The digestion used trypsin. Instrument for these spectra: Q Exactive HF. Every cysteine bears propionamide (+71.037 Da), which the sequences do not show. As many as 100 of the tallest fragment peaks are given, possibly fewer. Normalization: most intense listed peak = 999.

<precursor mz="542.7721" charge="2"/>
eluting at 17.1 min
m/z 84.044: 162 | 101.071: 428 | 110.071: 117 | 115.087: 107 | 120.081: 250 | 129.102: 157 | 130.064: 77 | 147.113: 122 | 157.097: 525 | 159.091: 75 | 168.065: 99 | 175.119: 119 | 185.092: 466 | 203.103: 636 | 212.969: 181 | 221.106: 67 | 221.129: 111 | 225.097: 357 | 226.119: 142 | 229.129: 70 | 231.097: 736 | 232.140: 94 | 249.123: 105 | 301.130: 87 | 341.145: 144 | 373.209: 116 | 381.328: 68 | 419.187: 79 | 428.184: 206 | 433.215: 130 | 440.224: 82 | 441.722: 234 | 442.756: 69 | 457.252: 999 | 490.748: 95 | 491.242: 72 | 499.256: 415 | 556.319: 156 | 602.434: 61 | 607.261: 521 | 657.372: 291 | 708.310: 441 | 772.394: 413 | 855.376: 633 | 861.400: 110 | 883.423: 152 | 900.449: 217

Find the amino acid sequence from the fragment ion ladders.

Since the precursor at m/z 542.7721 has charge 2+, its neutral mass is 1083.530 Da.

y series, C-terminal end first, starting from the mass of water plus a proton (19.018):
y1 175.119: +156.101 = R
y2 232.140: +57.021 = G
y4 457.252: +225.112 = maybe P + Q; order not shown
y5 556.319: +99.067 = V
y6 657.372: +101.053 = T
y7 772.394: +115.022 = D
y8 900.449: +128.055 = Q
Last y -> MH+ (whole peptide): 184.09 = maybe P + S; order not shown

Putting the steps together: <gap 184.09>QDTV<gap 225.112>GR. This is not a full sequence.

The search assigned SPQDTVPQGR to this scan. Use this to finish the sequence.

The gap of 184.09 is SP, calculated 184.085.
The gap of 225.112 is PQ, calculated 225.111.
The peptide's calculated mass is 1083.531 Da.

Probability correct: 99%
Annotated peaks: 84.04 (imm. Q-17); 101.07 (imm. Q); 157.10 (a2); 175.12 (y1); 185.09 (b2); 226.12 (internal PQ); 232.14 (y2); 341.15 (internal PQD); 440.22 (y4-17); 441.72 (y8-18(2+)); 457.25 (y4); 490.75 (y9-17(2+)); 499.26 (y9(2+)); 556.32 (y5); 657.37 (y6); 772.39 (y7); 883.42 (y8-17); 900.45 (y8)